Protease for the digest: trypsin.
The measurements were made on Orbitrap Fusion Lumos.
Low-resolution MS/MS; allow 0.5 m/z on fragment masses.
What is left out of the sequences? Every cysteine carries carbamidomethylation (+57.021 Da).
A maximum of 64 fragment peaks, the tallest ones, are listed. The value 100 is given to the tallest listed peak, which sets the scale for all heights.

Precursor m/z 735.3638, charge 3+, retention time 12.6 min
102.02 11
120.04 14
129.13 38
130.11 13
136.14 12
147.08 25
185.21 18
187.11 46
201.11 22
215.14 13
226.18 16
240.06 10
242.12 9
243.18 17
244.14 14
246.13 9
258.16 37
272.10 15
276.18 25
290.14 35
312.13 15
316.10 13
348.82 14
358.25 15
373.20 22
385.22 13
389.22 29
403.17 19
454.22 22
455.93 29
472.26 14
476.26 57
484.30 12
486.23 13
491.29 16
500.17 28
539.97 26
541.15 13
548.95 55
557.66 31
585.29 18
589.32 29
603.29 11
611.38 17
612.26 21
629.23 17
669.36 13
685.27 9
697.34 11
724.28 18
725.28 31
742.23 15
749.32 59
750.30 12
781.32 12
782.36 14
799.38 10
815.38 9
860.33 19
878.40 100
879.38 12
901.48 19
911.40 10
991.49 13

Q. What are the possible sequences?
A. QDKEGALGEADVIECLSLEK (0.99)

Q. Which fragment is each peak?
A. y1-H2O at 129.13, y1 at 147.08, y2-H2O at 258.16, y2 at 276.18, y3 at 389.22, y4 at 476.26, b10-H2O++ at 491.29, b10++ at 500.17, b11-H2O++ at 548.95, b11++ at 557.66, y5 at 589.32, y10++ at 603.29, b6-NH3 at 612.26, b6 at 629.23, b7-NH3 at 725.28, y6 at 749.32, y6 isotope at 750.30, b8-H2O at 781.32, b8-NH3 at 782.36, b8 at 799.38, y7 at 878.40, y7 isotope at 879.38, b9-NH3 at 911.40, y8 at 991.49

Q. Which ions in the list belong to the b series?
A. b6, b8, b10 and b11.

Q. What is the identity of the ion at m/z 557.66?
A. m/z 557.66 = b11++; the first 11 residues (QDKEGALGEAD), charge 2+.